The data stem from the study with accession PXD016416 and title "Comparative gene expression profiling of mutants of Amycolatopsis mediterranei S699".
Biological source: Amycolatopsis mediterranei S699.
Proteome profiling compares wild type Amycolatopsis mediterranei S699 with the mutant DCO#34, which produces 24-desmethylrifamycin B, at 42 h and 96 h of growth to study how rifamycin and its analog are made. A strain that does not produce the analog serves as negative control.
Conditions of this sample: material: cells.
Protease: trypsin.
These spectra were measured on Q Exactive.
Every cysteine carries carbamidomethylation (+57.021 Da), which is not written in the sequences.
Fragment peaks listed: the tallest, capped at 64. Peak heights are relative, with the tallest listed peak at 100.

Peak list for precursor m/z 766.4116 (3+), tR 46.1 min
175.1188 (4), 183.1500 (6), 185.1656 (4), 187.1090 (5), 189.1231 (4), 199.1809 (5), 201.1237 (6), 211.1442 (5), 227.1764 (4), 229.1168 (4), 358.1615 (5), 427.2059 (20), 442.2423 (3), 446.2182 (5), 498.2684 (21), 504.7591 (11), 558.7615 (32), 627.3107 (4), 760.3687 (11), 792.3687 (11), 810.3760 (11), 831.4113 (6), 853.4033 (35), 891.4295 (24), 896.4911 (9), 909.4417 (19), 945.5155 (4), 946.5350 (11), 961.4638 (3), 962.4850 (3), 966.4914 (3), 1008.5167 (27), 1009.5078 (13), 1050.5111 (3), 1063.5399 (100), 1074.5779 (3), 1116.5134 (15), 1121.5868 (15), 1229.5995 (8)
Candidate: ALHEAGSGSVVLLPLPEEPPER
Posterior probability: 0.90
Not ruled out: none found
PTMs: none
Chemical formula: C102H165N27O33
Calculated mass: 2296.2063 Da
Precursor error: +2.9 ppm
Explained intensity: 69%
Cleavages seen: 10 of 21
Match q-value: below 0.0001
Source protein: Coenzyme F420-dependent N5,N10-methenyltetrahydromethanopterin reductase (RAM_40880, A0A9R0P5E0)
Protein positions: 291-312
Neutral mass: 2296.213 Da
Residues the ladder does not order: A1-S9, P16-E17, P19-E21
Fragment annotation: [(175.1188, "y1"), (183.1500, "internal-LP-CO"), (187.1090, "internal-SV"), (199.1809, "internal-LL-CO"), (211.1442, "internal-LP"), (227.1764, "internal-LL"), (427.2059, "y7^2+"), (446.2182, "b10-H2O^2+"), (498.2684, "y4"), (504.7591, "b11^2+"), (627.3107, "y5"), (792.3687, "b9-H2O"), (810.3760, "b9"), (853.4033, "y7"), (891.4295, "b10-H2O"), (909.4417, "b10"), (966.4914, "y8"), (1008.5167, "b11"), (1063.5399, "y9"), (1121.5868, "b12")]